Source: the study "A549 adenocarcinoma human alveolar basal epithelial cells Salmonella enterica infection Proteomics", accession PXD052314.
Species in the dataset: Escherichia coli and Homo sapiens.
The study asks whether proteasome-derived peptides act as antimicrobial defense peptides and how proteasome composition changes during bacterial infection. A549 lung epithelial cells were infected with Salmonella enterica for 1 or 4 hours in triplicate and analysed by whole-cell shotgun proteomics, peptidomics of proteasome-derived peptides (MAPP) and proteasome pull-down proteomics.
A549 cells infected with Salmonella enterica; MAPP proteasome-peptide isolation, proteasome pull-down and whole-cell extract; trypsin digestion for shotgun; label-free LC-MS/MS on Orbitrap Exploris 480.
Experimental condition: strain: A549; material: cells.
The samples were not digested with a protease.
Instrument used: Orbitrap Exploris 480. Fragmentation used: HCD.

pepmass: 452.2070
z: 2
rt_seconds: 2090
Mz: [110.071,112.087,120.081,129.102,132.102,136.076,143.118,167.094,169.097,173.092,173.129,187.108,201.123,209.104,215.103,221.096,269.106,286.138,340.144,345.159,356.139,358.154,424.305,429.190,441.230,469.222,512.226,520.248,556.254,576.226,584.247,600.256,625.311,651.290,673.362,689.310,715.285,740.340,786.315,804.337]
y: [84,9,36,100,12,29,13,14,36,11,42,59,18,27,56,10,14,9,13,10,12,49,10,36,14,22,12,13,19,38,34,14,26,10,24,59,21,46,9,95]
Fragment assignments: y7+ at 804.337, imm H at 110.071, a2+ at 187.108, y6+ at 689.310, b2+ at 215.103, y3+ at 358.154, y7-CH4SO+ at 740.340, y5+ at 576.226, y4+ at 429.190, int(AH) at 209.104, y6-CH4SO+ at 625.311, int(LM[+15.9949]AH) at 469.222, int(HM) at 269.106, y3-H2O+ at 340.144, y5-CH4SO+ at 512.226, int(M[+15.9949]AH) at 356.139, y6++ at 345.159, y2+ at 221.096
Rank 1: VDLM[+15.9949]AHMA
Certainty: confident
PTMs: oxidation on M4
Chemical formula: C37H62N10O12S2
Intensity explained: 57%
Cleavages seen: 6 of 7
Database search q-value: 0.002
Source protein: Glyceraldehyde-3-phosphate dehydrogenase (GAPDH, P04406)
Protein's organism: Homo sapiens
Observed mass: 902.399 Da
Residues whose order the peaks leave open: M7-A8